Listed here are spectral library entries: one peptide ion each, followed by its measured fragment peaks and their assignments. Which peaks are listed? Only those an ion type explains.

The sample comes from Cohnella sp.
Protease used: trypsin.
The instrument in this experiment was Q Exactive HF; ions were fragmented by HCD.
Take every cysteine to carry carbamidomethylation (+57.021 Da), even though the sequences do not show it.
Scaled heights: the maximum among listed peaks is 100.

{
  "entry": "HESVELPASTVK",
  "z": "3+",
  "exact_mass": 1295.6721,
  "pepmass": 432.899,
  "x": [102.0555, 110.0716, 129.1024, 130.0869, 147.1134, 246.1823, 249.0974, 267.1118, 301.6801, 339.1694, 354.1353, 357.1770, 453.2111, 505.3009, 564.2422, 582.2501, 602.3586, 667.3392, 695.3345],
  "intensity": [26, 100, 75, 20, 39, 9, 7, 20, 49, 9, 7, 7, 18, 16, 10, 62, 75, 9, 12],
  "ion": ["imm(E)", "imm(H)", "y1-H2O", "y1-NH3", "y1", "y2", "b2-H2O", "b2", "y6²⁺", "b6-H2O²⁺", "b3", "int PAST", "b4", "y5", "b5-H2O", "b5", "y6", "a6", "b6"]
}
ID confidence: confident

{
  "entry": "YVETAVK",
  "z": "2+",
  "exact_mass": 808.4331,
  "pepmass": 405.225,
  "x": [129.1023, 130.0865, 136.0758, 147.1130, 173.0921, 235.1444, 246.1816, 263.1390, 272.1613, 284.1234, 302.1345, 317.2185, 401.2037, 418.2665, 529.2969, 547.3088, 646.3771],
  "intensity": [10, 6, 100, 12, 2, 70, 9, 11, 1, 7, 12, 5, 6, 10, 13, 50, 26],
  "ion": ["y1-H2O", "y1-NH3", "imm(Y)", "y1", "int TA", "a2", "y2", "b2", "int TAV", "int ETA-H2O", "int ETA", "y3", "int VETA", "y4", "y5-H2O", "y5", "y6"]
}
ID confidence: confident